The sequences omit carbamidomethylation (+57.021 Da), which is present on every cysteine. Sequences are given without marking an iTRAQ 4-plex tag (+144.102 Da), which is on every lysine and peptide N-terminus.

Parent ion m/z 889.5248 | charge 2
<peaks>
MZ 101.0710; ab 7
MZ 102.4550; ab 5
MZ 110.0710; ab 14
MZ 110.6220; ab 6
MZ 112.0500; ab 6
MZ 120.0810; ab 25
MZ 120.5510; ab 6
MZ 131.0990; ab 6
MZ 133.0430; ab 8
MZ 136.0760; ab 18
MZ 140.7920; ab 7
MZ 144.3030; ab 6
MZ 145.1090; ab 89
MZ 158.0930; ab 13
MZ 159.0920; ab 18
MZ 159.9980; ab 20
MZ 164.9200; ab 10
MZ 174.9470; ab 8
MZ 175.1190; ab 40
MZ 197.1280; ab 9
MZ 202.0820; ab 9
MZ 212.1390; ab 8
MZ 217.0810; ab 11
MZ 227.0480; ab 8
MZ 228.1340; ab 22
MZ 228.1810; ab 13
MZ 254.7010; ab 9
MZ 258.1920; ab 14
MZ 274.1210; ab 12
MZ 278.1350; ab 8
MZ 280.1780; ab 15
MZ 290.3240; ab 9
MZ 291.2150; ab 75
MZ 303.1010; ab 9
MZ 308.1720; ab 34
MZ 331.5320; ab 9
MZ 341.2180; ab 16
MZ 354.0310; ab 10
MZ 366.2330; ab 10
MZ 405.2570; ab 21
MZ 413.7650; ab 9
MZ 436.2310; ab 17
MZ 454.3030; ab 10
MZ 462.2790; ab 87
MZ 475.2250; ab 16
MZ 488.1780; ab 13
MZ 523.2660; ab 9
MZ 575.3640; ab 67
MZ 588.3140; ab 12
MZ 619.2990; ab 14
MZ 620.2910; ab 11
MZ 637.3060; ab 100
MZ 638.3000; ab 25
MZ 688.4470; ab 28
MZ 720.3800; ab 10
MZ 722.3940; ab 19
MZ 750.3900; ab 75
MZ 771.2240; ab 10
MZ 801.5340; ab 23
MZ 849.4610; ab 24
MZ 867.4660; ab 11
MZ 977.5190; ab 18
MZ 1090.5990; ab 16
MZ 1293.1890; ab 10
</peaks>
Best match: YAGSNIVQLLIGNK
Confidence in the match: 99%
Other contenders: none close
Mods: only the fixed ones; Calculated monoisotopic mass: 1777.0342 Da; Error: +0.5 ppm; Cleavages seen: 12 of 13; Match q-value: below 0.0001; Stretches of unproven order: A2-G3
Annotation: 101.07 -> imm Q | 136.08 -> imm Y | 145.11 -> intact tag | 202.08 -> internal-SN | 228.13 -> internal-NI | 280.18 -> a1 | 291.22 -> y1 | 308.17 -> b1 | 341.22 -> internal-IVQ | 405.26 -> y2 | 436.23 -> b3 | 454.30 -> internal-IVQL | 462.28 -> y3 | 523.27 -> b4 | 575.36 -> y4 | 619.30 -> b5-H2O | 637.31 -> b5 | 688.45 -> y5 | 722.39 -> a6 | 750.39 -> b6 | 801.53 -> y6 | 849.46 -> b7 | 977.52 -> b8 | 1090.60 -> b9

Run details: This sample is of Mus musculus origin. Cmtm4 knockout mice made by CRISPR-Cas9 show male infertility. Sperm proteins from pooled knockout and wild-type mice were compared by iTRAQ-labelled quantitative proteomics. Sample conditions: material: sperm; itraq mix: Cmtm4 knockout and wild type. Peptides were generated by digestion with trypsin. The instrument used was Q Exactive.